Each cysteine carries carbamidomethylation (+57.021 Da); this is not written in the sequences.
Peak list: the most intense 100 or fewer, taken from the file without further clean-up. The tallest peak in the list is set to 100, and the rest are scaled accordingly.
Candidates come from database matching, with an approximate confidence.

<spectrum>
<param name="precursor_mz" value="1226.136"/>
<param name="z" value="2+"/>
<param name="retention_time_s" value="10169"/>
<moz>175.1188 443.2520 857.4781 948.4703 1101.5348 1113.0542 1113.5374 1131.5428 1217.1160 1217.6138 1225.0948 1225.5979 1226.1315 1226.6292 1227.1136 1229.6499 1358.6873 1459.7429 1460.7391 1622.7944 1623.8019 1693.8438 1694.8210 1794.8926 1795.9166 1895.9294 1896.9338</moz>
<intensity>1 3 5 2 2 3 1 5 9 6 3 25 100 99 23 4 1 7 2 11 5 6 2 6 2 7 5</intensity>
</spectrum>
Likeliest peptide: LLSEITTAYTEKEDQAGLEALR
Estimated confidence: 0.99
PTMs: none
Calculated monoisotopic mass: 2450.2540 Da
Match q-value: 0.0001
From protein: Protein translocase subunit SecA (secA, Q88N69)
Species: Pseudomonas putida
Residues the ladder does not order: S3-E4, E13-D14, Q15-L21
Fragment assignments:
y1: 175.1188
y8: 857.4781
y10: 1101.5348
y11: 1229.6499
y12: 1358.6873
y13: 1459.7429
y14: 1622.7944
y15: 1693.8438
y16: 1794.8926
y17: 1895.9294
y17^2: 948.4703
y20^2: 1113.0542
b4: 443.2520
prec-H2O^2: 1217.1160
prec^2: 1226.1315
prec-H2O^2 iso1: 1217.6138
prec^2 iso1: 1226.6292
y13 iso1: 1460.7391
y14 iso1: 1623.8019
y17 iso1: 1896.9338

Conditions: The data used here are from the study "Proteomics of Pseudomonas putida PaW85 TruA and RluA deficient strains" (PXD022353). Material from Pseudomonas putida KT2440 was analysed. The sample: strain: PaW85 (KT2440 isogenic); material: whole cells; genotype: wild type; medium: M9 glucose + casamino acids; time: mid-log phase. The proteins were cleaved with trypsin. Instrument used: LTQ Orbitrap XL.